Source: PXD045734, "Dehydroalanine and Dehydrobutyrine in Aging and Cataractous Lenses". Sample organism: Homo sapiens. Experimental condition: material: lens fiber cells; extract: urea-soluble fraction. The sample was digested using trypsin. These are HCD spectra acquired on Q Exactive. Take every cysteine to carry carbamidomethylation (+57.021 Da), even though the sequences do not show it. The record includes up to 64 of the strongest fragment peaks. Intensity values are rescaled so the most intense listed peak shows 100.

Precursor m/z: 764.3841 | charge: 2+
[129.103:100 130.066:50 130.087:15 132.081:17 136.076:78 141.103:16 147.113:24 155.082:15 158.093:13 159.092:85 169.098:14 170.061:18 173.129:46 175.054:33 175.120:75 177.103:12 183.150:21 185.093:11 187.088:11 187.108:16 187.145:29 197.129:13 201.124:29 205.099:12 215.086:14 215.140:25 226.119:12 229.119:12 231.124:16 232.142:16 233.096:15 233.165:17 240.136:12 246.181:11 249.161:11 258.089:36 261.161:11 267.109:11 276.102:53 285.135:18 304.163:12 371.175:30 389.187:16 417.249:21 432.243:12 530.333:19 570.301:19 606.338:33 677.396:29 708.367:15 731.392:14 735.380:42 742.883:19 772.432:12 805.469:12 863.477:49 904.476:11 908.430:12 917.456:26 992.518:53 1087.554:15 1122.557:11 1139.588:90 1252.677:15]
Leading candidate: (+43.01)-MTIFEKENFIGR (0.85)
Modified residues: carbamylation on the N-terminus | Molecular formula: C68H106N18O20S | From protein: Beta-crystallin A3 (CRYBA1, P05813) | Species: Homo sapiens
Fragment assignments:
y1-NH3: 158.09
b1: 175.05
y1: 175.12
y2: 232.14
b2-H2O: 258.09
b2: 276.10
b3-H2O: 371.18
b3: 389.19
y7++: 432.24
y9++: 570.30
y5: 606.34
y6: 735.38
y7: 863.48
y8: 992.52
y9-NH3: 1122.56
y9: 1139.59
y10: 1252.68